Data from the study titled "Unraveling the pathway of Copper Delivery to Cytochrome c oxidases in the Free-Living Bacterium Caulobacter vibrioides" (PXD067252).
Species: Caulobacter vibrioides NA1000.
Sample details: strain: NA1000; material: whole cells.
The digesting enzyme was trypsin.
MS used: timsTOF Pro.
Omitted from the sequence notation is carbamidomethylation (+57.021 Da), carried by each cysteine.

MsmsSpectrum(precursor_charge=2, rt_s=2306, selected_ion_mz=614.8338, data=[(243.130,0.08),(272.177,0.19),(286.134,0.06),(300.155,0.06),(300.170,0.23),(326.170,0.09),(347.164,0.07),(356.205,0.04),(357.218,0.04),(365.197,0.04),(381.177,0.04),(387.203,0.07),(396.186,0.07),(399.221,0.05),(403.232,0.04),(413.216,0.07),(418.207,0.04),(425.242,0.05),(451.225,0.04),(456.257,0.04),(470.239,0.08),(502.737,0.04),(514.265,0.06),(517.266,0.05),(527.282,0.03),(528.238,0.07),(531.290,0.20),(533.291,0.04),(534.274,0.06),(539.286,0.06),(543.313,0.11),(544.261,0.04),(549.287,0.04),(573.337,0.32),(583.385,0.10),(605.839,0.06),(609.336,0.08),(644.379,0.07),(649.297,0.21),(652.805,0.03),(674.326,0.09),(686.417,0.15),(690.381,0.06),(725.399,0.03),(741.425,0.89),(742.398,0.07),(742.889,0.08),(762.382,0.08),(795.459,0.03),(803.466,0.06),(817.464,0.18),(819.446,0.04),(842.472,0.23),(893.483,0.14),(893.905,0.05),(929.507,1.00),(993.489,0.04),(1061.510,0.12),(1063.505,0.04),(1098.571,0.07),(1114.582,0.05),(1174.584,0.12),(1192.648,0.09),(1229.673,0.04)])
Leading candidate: LWSTPILAN(deam)GR
Estimated probability: 0.85
Not ruled out: none
PTMs: deamidation on N9
Precursor mass error: -6.6 ppm
Explained intensity: 50%
Bonds covered: 7 of 10
Protein's organism: Caulobacter vibrioides
Observed mass: 1227.653 Da
Peak identities: 272.177 [a2], 300.155 [int. LAN(deam)], 300.170 [b2], 347.164 [y3], 387.203 [b3], 399.221 [int. STPI], 418.207 [y4], 456.257 [y9-H2O 2+], 470.239 [b4-H2O], 514.265 [y5-NH3], 531.290 [y5], 549.287 [y10-H2O 2+], 605.839 [prec-H2O 2+], 644.379 [y6], 741.425 [y7], 842.472 [y8], 929.507 [y9], 1098.571 [y10-NH3]